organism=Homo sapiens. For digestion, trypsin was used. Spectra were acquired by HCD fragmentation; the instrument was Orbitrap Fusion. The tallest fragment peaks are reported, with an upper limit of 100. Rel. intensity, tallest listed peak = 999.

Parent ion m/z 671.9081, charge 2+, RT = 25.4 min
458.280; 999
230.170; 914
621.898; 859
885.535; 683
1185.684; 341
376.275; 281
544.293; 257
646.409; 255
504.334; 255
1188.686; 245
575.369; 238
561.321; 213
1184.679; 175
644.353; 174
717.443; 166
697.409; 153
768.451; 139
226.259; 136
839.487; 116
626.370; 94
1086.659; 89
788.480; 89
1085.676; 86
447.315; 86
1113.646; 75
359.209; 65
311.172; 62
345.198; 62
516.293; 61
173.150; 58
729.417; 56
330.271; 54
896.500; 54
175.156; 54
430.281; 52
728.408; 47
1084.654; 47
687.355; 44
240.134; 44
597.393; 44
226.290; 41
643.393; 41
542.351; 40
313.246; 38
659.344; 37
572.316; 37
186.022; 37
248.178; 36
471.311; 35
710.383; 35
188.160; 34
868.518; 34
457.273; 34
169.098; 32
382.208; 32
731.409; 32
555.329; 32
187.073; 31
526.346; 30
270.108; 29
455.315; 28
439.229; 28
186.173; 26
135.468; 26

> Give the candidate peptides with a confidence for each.
(tmt)-K(succ)PAAAAGAK(tmt)
Confidence: fairly confident

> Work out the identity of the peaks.
169.098 is internal PA | 230.170 is cleaved tag | 240.134 is internal PAA | 311.172 is internal PAAA | 376.275 is y1 | 382.208 is internal PAAAA | 430.281 is a1 | 439.229 is internal PAAAAG | 447.315 is y2 | 458.280 is b1 | 504.334 is y3 | 555.329 is b2 | 575.369 is y4 | 626.370 is b3 | 646.409 is y5 | 697.409 is b4 | 717.443 is y6 | 768.451 is b5 | 788.480 is y7 | 839.487 is b6 | 868.518 is y8-NH3 | 885.535 is y8 | 896.500 is b7

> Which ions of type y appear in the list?
y1, y2, y3, y4, y5, y6, y7 and y8.

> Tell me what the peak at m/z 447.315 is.
The ion at m/z 447.315 is y2, corresponding to the last 2 residues (AK), charge 1+.

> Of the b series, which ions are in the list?
b1, b2, b3, b4, b5, b6 and b7.

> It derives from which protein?
Histone H1.4 (H1-4, P10412), residues 160 to 168.